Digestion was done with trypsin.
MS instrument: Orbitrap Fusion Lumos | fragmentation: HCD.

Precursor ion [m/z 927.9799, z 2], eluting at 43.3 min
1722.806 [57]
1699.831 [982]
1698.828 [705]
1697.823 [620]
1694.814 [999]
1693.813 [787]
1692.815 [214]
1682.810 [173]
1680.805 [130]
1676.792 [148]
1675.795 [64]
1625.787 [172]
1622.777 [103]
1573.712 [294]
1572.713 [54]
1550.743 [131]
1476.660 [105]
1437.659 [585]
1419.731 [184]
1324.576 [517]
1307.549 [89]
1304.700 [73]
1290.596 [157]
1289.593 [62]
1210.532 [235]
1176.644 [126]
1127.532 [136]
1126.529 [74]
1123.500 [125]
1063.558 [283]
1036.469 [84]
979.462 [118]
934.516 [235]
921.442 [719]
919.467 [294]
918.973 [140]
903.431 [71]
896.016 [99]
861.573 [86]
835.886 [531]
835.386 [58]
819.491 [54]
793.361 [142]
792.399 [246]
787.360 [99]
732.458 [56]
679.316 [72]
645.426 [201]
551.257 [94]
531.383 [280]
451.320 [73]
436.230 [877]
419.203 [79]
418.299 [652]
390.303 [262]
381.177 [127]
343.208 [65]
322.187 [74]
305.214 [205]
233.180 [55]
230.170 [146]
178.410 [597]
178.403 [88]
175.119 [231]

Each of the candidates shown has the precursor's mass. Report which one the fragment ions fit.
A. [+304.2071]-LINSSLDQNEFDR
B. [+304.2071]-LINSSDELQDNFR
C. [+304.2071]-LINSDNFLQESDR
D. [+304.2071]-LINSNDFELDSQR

The answer is B.

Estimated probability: 99%
Marked peaks: 175.119 (y1), 305.214 (tag ion), 322.187 (y2), 390.303 (a1), 418.299 (b1), 419.203 (y3-NH3), 436.230 (y3), 531.383 (b2), 551.257 (y4), 645.426 (b3), 679.316 (y5), 732.458 (b4), 792.399 (y6), 819.491 (b5), 903.431 (y7-H2O), 918.973 (parent-H2O(2+)), 919.467 (parent-NH3(2+)), 921.442 (y7), 934.516 (b6), 1036.469 (y8), 1063.558 (b7), 1123.500 (y9), 1176.644 (b8), 1210.532 (y10), 1304.700 (b9), 1307.549 (y11-NH3), 1324.576 (y11), 1419.731 (b10), 1437.659 (y12)